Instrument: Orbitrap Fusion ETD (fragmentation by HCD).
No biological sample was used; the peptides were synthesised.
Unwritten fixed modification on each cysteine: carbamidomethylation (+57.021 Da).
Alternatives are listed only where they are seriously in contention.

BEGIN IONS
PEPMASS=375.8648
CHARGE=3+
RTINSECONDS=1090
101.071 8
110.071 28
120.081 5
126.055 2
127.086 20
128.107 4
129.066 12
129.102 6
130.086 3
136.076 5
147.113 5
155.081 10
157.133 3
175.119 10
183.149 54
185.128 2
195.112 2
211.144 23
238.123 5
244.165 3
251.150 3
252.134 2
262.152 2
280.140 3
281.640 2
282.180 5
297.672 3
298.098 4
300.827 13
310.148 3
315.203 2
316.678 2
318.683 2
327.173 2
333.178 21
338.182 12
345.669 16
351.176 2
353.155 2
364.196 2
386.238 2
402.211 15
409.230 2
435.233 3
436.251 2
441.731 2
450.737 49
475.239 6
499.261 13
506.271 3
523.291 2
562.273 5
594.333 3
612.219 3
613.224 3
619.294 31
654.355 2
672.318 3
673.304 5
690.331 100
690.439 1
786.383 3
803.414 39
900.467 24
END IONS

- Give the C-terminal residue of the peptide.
  R = arginine.

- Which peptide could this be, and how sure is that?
  AGPPLAGSHYR
Match confidence: high, 99%

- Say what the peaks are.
  - y6, 690.331
- internal-PL-CO, 183.149
- y8++, 450.737
- y7, 803.414
- y5, 619.294
- immonium H, 110.071
- y8, 900.467
- internal-PL, 211.144
- y9+++, 333.178
- internal-GP-CO, 127.086
- y6++, 345.669
- y7++, 402.211
- y9++, 499.261
- y8+++, 300.827
- b2, 129.066
- y2, 338.182
- y1, 175.119
- internal-GP, 155.081
- a2, 101.071
- y3, 475.239
- y6-NH3, 673.304
- internal-PLA, 282.180
- y4, 562.273
- y3++, 238.123
- immonium Y, 136.076
- y5++, 310.148
- internal-LA-CO, 157.133
- y6-H2O, 672.318
- y7-NH3, 786.383
- internal-AGSH, 353.155
- y4++, 281.640
- internal-GPP, 252.134
- internal-LA, 185.128
- internal-PPLAGS, 523.291
- y8-H2O++, 441.731
- internal-PP, 195.112
- b5, 436.251